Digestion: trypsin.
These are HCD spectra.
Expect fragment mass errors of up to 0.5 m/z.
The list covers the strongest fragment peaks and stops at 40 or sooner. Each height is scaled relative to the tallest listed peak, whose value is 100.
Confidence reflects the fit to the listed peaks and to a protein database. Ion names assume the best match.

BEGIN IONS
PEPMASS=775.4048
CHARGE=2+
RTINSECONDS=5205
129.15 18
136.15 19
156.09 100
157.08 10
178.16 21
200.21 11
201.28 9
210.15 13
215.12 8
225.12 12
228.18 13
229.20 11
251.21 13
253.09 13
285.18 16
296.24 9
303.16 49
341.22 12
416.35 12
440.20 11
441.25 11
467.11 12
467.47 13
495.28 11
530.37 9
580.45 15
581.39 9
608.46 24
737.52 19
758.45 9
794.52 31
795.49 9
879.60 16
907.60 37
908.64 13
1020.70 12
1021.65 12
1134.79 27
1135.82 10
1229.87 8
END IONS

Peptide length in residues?
Its length is 13 residues.

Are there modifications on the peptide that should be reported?
Negative.

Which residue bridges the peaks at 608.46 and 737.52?
gap=129.06; residue=glutamate (E); residue mass=129.04

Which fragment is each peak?
156.09 -> y(1) | 303.16 -> y(2) | 416.35 -> y(3) | 530.37 -> y(4) | 495.28 -> b(4) | 608.46 -> b(5) | 737.52 -> b(6) | 794.52 -> b(7) | 907.60 -> b(8) | 1020.70 -> b(9) | 1134.79 -> b(10) | 285.18 -> y(2)-18 | 1229.87 -> b(11)-18 | 580.45 -> a(5) | 879.60 -> a(8) | 795.49 -> b(7) M+1 | 908.64 -> b(8) M+1 | 1135.82 -> b(10) M+1

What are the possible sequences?
LEDHLEGIINIFH, probability 0.99

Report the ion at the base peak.
The signal at m/z 156.09 is annotated y(1): the last residue (H), charge 1+.

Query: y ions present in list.
y1, y2, y3 and y4.

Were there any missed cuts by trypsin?
No site was missed.

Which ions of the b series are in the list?
b4, b5, b6, b7, b8, b9 and b10.